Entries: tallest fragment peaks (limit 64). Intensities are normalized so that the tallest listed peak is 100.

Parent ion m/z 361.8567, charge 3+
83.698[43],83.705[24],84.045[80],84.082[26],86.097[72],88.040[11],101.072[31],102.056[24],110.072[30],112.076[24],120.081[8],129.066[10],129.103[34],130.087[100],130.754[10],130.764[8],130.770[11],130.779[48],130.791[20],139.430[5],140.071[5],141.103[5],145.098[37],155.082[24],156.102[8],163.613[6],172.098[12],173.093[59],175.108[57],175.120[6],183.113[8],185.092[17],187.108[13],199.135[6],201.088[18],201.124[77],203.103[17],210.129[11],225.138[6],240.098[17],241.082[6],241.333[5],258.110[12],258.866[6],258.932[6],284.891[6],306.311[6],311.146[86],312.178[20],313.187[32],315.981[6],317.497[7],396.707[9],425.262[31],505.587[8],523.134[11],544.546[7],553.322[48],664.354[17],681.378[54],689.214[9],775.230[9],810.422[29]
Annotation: 312.178 y2; 425.262 y3; 553.322 y4; 681.378 y5; 810.422 y6; 203.103 b2; 664.354 y5-17; 396.707 y6-18^2; 185.092 b2-18; 175.108 a2; 84.045 immonium E-18; 86.097 immonium L/I; 101.072 immonium Q; 102.056 immonium E; 110.072 immonium H
Candidates:
1. TTAEQQLRH (0.99)
Mods: none
Calculated monoisotopic mass: 1082.5469 Da
Error: +1.3 ppm
Backbone bonds with an ion: 6 of 8
From protein: Nuclear receptor coactivator 1 (NCOA1, Q15788)
Position in protein: 639-647
Species: Homo sapiens
Precursor neutral mass: 1082.548 Da
Order taken from the database: R8-H9

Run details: The sample analysed here came from Homo sapiens. The sample: material: leukemic blasts; clinical group: acute myeloid leukemia; extract: MHC class I peptides. Protease treatment was omitted before the peptides were measured. MS instrument: Q Exactive HF.